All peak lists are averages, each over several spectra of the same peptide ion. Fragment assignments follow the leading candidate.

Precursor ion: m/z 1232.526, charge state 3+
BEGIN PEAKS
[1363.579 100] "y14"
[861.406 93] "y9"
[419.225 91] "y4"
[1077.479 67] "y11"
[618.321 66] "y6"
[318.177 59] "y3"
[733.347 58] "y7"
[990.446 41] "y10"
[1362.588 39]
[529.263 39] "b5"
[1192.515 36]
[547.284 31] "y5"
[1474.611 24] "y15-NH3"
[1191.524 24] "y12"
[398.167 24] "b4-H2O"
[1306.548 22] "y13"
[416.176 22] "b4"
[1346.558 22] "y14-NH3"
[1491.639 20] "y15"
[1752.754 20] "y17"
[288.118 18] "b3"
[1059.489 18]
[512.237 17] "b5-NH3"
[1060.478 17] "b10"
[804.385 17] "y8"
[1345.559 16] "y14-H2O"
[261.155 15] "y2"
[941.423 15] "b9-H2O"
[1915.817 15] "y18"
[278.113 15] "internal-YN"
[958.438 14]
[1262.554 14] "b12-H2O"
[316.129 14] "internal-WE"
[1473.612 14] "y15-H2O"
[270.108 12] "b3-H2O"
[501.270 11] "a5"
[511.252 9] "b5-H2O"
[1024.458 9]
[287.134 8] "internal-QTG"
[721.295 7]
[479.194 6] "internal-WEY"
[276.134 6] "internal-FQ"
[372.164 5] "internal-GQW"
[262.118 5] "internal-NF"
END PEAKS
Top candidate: GETQIN(+0.98)SDLTGYGQWEYNFQGN(+0.98)NSEGADAQTGNK
Estimated confidence: doubtful, 35%
Competing matches: GETQIN(+0.98)SDLTGYGQWEYNFQGNN(+0.98)SEGADAQTGNK, doubtful, 30%; GETQINSDLTGYGQWEYN(+0.98)FQGN(+0.98)NSEGADAQTGNK, doubtful, 15%; GETQINSDLTGYGQWEYN(+0.98)FQGNN(+0.98)SEGADAQTGNK, doubtful, 15%
Source protein: Outer membrane porin F (ompF, P02931)
Residues: 69-102

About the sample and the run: The analysed material came from Escherichia coli. Fragment ions were generated by HCD.